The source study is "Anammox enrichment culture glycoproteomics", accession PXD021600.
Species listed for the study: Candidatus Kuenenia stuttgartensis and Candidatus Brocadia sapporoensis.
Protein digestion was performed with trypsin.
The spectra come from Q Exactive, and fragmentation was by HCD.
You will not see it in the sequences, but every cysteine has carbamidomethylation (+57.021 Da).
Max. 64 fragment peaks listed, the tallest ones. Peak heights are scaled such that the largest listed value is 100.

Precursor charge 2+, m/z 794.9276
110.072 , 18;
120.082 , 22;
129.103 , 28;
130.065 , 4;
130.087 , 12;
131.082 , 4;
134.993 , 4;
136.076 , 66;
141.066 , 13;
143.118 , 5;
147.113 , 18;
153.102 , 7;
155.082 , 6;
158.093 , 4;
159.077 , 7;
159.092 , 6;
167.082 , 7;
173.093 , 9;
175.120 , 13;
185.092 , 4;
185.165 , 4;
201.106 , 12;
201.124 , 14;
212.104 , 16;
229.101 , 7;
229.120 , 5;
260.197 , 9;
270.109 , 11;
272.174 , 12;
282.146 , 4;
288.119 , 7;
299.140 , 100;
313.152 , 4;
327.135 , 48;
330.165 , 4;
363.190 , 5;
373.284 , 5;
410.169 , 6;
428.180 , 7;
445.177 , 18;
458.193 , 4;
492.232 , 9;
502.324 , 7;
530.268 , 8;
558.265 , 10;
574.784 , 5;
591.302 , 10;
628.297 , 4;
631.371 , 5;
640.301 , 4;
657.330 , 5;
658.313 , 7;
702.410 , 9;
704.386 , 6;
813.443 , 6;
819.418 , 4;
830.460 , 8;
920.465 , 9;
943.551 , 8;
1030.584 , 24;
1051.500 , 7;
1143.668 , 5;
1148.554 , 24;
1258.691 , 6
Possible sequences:
#1 GTATDISIQAEEILK, almost certain, 99%
Modifications: none
Calculated monoisotopic mass: 1587.8356 Da
Precursor error: +3.2 ppm
Explained intensity: 31%
Annotated peaks:
- 129.103: y(1)-H2O
- 130.087: y(1)-NH3
- 131.082: a(2)
- 141.066: b(2)-H2O
- 147.113: y(1)
- 159.077: b(2)
- 212.104: b(3)-H2O
- 260.197: y(2)
- 270.109: int. ATD-H2O
- 288.119: int. ATD
- 313.152: b(4)-H2O
- 330.165: int. TDI
- 373.284: y(3)
- 428.180: b(5)-H2O
- 458.193: int. QAEE
- 502.324: y(4)
- 628.297: b(7)-H2O
- 631.371: y(5)
- 702.410: y(6)
- 813.443: y(7)-NH3
- 830.460: y(7)
- 943.551: y(8)
- 1030.584: y(9)
- 1143.668: y(10)
- 1258.691: y(11)
Probably co-isolated: YYIPMTDIVETDK, charge 2, m/z 794.39; its peaks: b(2) 327.135, y(3) 363.190, y(4) 492.232, y(5) 591.302, y(6) 704.386, y(7) 819.418, y(8) 920.465, y(9) 1051.500, y(10) 1148.554